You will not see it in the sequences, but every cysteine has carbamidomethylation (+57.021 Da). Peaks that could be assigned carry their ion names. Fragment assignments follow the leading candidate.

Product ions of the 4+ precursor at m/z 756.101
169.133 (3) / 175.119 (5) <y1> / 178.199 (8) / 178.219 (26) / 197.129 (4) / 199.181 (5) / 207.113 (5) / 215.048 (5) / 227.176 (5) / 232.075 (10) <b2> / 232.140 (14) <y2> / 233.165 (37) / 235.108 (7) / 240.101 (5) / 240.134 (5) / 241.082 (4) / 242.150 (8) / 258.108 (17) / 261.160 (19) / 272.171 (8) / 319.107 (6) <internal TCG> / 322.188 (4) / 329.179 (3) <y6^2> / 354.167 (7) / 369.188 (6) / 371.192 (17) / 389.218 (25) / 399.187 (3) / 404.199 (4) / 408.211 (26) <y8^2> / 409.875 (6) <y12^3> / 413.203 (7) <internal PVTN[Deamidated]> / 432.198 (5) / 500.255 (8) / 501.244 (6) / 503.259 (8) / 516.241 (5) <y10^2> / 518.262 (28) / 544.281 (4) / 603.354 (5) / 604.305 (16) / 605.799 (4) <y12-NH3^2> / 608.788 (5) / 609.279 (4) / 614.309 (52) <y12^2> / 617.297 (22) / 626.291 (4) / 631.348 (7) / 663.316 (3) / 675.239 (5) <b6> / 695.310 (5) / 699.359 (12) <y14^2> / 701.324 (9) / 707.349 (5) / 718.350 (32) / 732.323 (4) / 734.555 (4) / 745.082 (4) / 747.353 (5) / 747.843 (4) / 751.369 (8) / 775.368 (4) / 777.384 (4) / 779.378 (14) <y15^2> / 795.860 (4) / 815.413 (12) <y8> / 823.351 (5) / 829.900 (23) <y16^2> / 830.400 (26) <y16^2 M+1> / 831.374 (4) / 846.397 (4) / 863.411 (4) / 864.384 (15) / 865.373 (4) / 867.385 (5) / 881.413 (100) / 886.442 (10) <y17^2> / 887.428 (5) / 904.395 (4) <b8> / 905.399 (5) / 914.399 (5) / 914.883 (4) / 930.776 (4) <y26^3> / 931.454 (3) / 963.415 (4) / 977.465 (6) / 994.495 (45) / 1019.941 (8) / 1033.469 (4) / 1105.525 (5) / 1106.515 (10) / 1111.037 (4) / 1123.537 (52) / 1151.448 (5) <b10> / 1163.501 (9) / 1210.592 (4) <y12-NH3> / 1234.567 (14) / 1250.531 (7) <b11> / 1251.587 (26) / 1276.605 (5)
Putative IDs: {"ACEDAQKTCSVITCGIPVTN[Deamidated]GTPGRDGR": 0.98}
Formula: C120H201N39O46S3 | Calculated monoisotopic mass: 3020.3750 Da

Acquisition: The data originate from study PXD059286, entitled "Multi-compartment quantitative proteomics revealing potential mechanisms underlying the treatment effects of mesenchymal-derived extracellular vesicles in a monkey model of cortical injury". Source organism: Macaca mulatta. Sample details: material: depleted plasma; health: cortical injury of primary motor cortex; time: 14 days after injury (before second infusion). The proteins were cleaved with trypsin. Setup: Orbitrap Fusion Lumos, HCD.